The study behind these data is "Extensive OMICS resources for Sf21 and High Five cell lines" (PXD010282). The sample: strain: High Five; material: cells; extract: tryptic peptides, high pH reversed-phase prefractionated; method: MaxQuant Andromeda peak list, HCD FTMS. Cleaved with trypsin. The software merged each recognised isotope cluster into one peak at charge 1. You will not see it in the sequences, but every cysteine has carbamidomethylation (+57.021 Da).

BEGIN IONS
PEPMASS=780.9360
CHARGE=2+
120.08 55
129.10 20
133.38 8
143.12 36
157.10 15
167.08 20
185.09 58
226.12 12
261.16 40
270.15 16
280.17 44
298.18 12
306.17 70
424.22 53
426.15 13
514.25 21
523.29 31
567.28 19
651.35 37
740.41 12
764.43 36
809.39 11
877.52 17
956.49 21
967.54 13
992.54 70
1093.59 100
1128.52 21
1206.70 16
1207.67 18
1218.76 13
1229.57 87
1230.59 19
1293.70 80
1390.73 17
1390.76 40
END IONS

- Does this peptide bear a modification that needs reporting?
  No modifications to list.

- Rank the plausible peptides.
  GLPSLTDIIQVYNK
Match probability: 0.99

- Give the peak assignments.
  129.10 -> y1-H2O; 143.12 -> a2; 157.10 -> internal PS-CO; 167.08 -> internal PS-H2O; 185.09 -> internal PS; 261.16 -> y2; 424.22 -> y3; 514.25 -> internal PSLTD; 523.29 -> y4; 651.35 -> y5; 764.43 -> y6; 877.52 -> y7; 992.54 -> y8; 1093.59 -> y9; 1293.70 -> y11; 1390.76 -> y12

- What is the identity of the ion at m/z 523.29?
  m/z 523.29, ion y4, the last 4 residues (VYNK), charge 1+.